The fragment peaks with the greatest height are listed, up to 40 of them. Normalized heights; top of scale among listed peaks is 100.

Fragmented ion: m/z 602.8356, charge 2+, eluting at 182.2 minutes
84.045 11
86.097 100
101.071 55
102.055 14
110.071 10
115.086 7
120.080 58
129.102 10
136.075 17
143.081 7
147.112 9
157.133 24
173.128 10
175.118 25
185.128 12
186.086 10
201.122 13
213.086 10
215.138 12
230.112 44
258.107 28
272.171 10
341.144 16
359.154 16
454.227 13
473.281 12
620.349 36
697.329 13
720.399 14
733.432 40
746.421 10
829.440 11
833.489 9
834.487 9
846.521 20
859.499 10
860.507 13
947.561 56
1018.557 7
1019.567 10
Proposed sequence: [+57.0215]-AETLLFNALR [about even, 60%] or AE[+57.0215]TLLFNALR [less likely, 10%]
Peak annotations (first sequence):
| m/z | ion |
|---|---|
| 175.118 | y(1) |
| 473.281 | y(4) |
| 620.349 | y(5) |
| 733.432 | y(6) |
| 846.521 | y(7) |
| 947.561 | y(8) |
| 258.107 | b(2) |
| 359.154 | b(3) |
| 341.144 | b(3)-H2O |
| 454.227 | b(4)-H2O |
| 101.071 | a(1) |
| 230.112 | a(2) |
| 157.133 | AL-CO internal |
| 185.128 | AL internal |
| 186.086 | NA internal |
| 215.138 | TL internal |
| 84.045 | immonium E-H2O |
| 86.097 | immonium L/I |
| 102.055 | immonium E |
| 120.080 | immonium F |

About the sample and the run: The digesting enzyme was trypsin. Mass spectrometer: Q Exactive. Fragmentation method: HCD.